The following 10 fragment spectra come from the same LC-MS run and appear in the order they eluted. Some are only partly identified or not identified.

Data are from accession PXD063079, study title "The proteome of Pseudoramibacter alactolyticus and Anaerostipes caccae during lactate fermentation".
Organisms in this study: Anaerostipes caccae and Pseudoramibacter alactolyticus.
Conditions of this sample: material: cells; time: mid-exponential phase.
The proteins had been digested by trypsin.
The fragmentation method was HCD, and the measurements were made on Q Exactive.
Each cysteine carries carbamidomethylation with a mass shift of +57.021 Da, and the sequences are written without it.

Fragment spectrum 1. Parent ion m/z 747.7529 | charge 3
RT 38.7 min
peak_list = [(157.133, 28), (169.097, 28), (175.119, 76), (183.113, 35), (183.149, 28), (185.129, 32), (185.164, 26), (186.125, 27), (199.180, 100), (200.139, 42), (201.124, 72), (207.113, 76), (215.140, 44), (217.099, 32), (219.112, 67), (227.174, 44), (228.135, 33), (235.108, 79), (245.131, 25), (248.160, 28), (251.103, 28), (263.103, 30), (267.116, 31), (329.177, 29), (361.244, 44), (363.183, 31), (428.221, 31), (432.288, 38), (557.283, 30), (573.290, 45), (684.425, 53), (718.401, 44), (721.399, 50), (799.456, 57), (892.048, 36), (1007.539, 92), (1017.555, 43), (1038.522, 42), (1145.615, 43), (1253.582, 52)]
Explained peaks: 361.244 is y3; 718.401 is y6; 1017.555 is y9; 1145.615 is y10; 721.399 is y13^2; 1007.539 is y18^2; 227.174 is b2; 684.425 is b6; 799.456 is b7; 199.180 is a2
Proposed peptide: IITDKIDPAKQDALVEETLK with an M+1 precursor
Posterior probability: 90%
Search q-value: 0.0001; From protein: ATP synthase subunit b (atpF, B0MFM9); Protein positions: 143-162; Species: Anaerostipes caccae; Residues whose order the peaks leave open: T3-I6, P8-K10, D12-L14, V15-E17, T18-K20

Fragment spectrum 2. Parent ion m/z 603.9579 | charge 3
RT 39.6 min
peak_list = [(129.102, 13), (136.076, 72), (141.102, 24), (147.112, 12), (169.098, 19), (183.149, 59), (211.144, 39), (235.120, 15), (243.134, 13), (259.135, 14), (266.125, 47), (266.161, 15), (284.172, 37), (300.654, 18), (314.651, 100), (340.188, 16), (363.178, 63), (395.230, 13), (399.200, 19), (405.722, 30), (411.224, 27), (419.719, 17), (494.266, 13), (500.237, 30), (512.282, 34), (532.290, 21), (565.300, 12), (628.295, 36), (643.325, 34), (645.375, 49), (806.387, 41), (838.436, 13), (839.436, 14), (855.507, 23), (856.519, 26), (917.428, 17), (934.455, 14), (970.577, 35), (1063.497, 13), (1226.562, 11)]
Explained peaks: 147.112 is y1; 284.172 is y2; 399.200 is y3; 512.282 is y4; 643.325 is y5; 806.387 is y6; 934.455 is y7; 1063.497 is y8; 1226.562 is y9; 169.098 is b2; 411.224 is b4; 129.102 is y1-H2O; 266.161 is y2-H2O; 494.266 is y4-H2O; 917.428 is y7-NH3; 565.300 is b6-H2O; 141.102 is a2; 340.188 is internal PLE; 136.076 is imm. Y
Proposed peptide: APLEATYEQYMLDHK with an M+1 precursor
Posterior probability: 99%
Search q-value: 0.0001; From protein: Phosphoribosylformylglycinamidine synthase (ANACAC_00434, B0MA60); Protein positions: 247-261; Species: Anaerostipes caccae; Residues whose order the peaks leave open: A1-P2, L3-E4, A5-T6

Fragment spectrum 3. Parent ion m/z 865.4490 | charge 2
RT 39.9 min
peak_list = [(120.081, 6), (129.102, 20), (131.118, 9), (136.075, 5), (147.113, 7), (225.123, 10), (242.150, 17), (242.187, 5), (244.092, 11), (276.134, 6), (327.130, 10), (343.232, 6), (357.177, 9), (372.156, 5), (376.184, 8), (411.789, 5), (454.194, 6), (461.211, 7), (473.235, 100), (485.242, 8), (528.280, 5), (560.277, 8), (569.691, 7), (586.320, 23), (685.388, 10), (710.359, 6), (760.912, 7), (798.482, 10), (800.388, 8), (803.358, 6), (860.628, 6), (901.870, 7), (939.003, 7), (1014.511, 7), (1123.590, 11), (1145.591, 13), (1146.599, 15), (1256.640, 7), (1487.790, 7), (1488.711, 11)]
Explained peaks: 147.113 is y1; 376.184 is y3; 473.235 is y4; 586.320 is y5; 685.388 is y6; 798.482 is y7; 1145.591 is y10; 242.150 is b2; 357.177 is b3; 485.242 is b4; 800.388 is b7; 1256.640 is b11; 129.102 is y1-H2O; 225.123 is b2-NH3; 244.092 is internal QD; 327.130 is internal PND; 1146.599 is y10+i
Proposed peptide: LQDQVDTMIVIPNDK with an M+1 precursor
Posterior probability: 99%
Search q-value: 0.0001; From protein: Cell division protein FtsZ (ftsZ, B0M8Y3); Protein positions: 151-165; Species: Anaerostipes caccae; Residues whose order the peaks leave open: L1-Q2, D6-T7, N13-D14

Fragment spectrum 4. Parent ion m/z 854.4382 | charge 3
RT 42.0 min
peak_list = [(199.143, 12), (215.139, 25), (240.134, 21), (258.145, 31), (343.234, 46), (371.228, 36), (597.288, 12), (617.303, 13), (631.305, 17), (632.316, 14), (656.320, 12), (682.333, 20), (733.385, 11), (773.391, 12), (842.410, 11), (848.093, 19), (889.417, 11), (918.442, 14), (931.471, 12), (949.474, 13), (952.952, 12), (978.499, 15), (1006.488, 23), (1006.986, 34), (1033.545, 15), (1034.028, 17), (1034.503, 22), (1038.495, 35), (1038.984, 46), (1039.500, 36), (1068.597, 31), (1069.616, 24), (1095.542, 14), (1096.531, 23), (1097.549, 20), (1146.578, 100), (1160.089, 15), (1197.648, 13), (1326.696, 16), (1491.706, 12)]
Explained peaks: 1068.597 is y9; 1197.648 is y10; 1326.696 is y11; 1033.545 is y18^2; 949.474 is b10; 1096.531 is b11; 617.303 is b12^2; 1491.706 is b14; 632.316 is b7-H2O; 931.471 is b10-H2O; 215.139 is a2; 848.093 is parent-NH3^3
Proposed peptide: EIGGHGVGLEFHEEPFVSYVTKK with an M+2 precursor
Posterior probability: 90%
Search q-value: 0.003; From protein: Methionine aminopeptidase (map, B0MJD9); Protein positions: 207-229; Species: Anaerostipes caccae; Residues whose order the peaks leave open: E1-H5, G6-E10, P15-K23

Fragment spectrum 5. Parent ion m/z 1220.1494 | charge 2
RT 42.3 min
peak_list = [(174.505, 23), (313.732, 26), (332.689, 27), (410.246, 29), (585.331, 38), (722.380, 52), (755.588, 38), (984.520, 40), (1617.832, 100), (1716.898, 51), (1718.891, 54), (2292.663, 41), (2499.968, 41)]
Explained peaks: 1617.832 is y14; 1716.898 is y15; 585.331 is b6; 722.380 is b7
Proposed peptide: VESGVLHVSEEVEIVGIKEETR with an M+1 precursor
Posterior probability: 60%

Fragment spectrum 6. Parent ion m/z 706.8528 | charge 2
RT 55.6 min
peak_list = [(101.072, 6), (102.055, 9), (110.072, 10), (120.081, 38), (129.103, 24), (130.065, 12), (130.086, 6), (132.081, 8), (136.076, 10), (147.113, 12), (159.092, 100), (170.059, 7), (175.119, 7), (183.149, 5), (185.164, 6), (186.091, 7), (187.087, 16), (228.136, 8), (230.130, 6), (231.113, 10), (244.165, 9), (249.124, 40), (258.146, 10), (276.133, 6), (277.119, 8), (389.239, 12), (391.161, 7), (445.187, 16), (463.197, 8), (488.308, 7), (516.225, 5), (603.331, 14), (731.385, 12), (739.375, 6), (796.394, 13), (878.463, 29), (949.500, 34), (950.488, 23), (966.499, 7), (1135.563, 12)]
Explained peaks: 147.113 is y1; 389.239 is y3; 488.308 is y4; 603.331 is y5; 731.385 is y6; 878.463 is y7; 949.500 is y8; 1135.563 is y9; 277.119 is b2; 463.197 is b3; 129.103 is y1-H2O; 130.086 is y1-NH3; 258.146 is y2-H2O; 445.187 is b3-H2O; 516.225 is b4-H2O; 102.055 is a1; 249.124 is a2; 276.133 is internal FQ; 391.161 is internal FQD; 101.072 is imm. Q; 120.081 is imm. F; 159.092 is imm. W
Proposed peptide: EFWAFQDVLEK with an M+1 precursor
Posterior probability: 99%
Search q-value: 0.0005; From protein: Alpha amylase, catalytic domain protein (ANACAC_00945, B0MC02); Protein positions: 104-114; Species: Anaerostipes caccae; Residues whose order the peaks leave open: E1-F2, L9-E10

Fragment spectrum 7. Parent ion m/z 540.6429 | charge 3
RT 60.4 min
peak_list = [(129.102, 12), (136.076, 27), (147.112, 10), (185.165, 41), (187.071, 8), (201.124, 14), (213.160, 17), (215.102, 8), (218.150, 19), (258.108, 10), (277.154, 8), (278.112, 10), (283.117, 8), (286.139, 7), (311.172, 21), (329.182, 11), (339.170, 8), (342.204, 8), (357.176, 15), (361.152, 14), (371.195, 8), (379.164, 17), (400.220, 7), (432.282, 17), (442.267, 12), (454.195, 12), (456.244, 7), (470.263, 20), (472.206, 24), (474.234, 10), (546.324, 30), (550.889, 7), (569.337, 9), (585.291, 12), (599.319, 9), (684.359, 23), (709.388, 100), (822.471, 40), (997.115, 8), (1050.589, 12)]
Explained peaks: 147.112 is y1; 218.150 is y2; 432.282 is y4; 546.324 is y5; 709.388 is y6; 822.471 is y7; 1050.589 is y9; 213.160 is b2; 342.204 is b3; 470.263 is b5; 569.337 is b6; 684.359 is b7; 129.102 is y1-H2O; 201.124 is y2-NH3; 185.165 is a2; 442.267 is a5; 187.071 is internal EG; 215.102 is internal VD; 258.108 is internal EGA; 277.154 is internal IY; 278.112 is internal YN; 286.139 is internal VEG; 311.172 is internal NTL-H2O; 329.182 is internal NTL; 357.176 is internal VEGA; 361.152 is internal YNT-H2O; 379.164 is internal YNT; 400.220 is internal NTLA; 136.076 is imm. Y
Proposed peptide: LVEGAVDIIYNTLAK with an M+1 precursor
Posterior probability: 99%
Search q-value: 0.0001; From protein: Glutamate--tRNA ligase (gltX, B0MJ99); Protein positions: 35-49; Species: Anaerostipes caccae; Residues whose order the peaks leave open: L1-V2, G4-A5, T12-L13

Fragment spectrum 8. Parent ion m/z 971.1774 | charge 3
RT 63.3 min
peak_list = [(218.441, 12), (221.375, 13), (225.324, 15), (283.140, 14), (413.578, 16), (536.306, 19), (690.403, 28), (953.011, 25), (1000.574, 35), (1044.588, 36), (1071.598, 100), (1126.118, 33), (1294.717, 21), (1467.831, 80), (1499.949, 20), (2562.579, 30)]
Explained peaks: 690.403 is y6; 1071.598 is y10; 536.306 is y10^2; 1467.831 is y14; 283.140 is internal PQG
Proposed peptide: LAMSWAYSPSYGKPLSVPQGVIGLMTR with an M+2 precursor
Posterior probability: 60%

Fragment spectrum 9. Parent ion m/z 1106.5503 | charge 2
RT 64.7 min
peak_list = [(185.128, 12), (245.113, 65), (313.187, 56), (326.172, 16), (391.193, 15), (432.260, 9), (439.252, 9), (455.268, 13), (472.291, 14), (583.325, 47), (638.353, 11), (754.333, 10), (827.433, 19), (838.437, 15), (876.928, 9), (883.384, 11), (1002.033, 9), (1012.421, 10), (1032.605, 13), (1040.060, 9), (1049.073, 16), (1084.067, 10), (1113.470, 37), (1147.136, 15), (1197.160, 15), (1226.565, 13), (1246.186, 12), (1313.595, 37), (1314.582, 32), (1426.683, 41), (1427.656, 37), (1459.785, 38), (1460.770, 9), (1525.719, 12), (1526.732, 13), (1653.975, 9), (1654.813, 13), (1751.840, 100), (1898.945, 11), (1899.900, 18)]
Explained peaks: 391.193 is y3; 754.333 is y6; 883.384 is y7; 1012.421 is y8; 1113.470 is y9; 1226.565 is y10; 1313.595 is y11; 1426.683 is y12; 1525.719 is y13; 1654.813 is y14; 1751.840 is y15; 185.128 is b2; 313.187 is b3; 326.172 is internal PEV; 439.252 is internal PEVL; 1526.732 is y13+i
Proposed peptide: LAQFPEVLSLTEETFDESR with an M+1 precursor
Posterior probability: 99%
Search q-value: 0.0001; From protein: TIGR00255 family protein (ANACAC_01880, B0ME85); Protein positions: 111-129; Species: Anaerostipes caccae; Residues whose order the peaks leave open: L1-A2, T14-D16, E17-R19

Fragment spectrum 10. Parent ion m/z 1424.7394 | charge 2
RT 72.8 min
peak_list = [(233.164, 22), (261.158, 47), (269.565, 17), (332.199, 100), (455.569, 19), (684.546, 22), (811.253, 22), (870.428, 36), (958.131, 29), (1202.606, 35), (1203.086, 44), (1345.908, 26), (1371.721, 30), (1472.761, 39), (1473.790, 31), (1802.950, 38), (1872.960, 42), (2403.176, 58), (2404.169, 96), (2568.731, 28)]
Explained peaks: 870.428 is y8; 1371.721 is y13; 1472.761 is y14; 1872.960 is y18; 2403.176 is y24; 261.158 is b2; 332.199 is b3; 233.164 is a2; 2404.169 is y24+i
Proposed peptide: FLAIPSTSGTATEVTAFAVITDYSSGIK with an M+1 precursor
Posterior probability: 90%
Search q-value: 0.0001; From protein: NADPH-dependent butanol dehydrogenase (adh, B0ME48); Protein positions: 131-158; Species: Anaerostipes caccae; Residues whose order the peaks leave open: F1-L2, P5-T10, A11-V14, A16-I20, T21-K28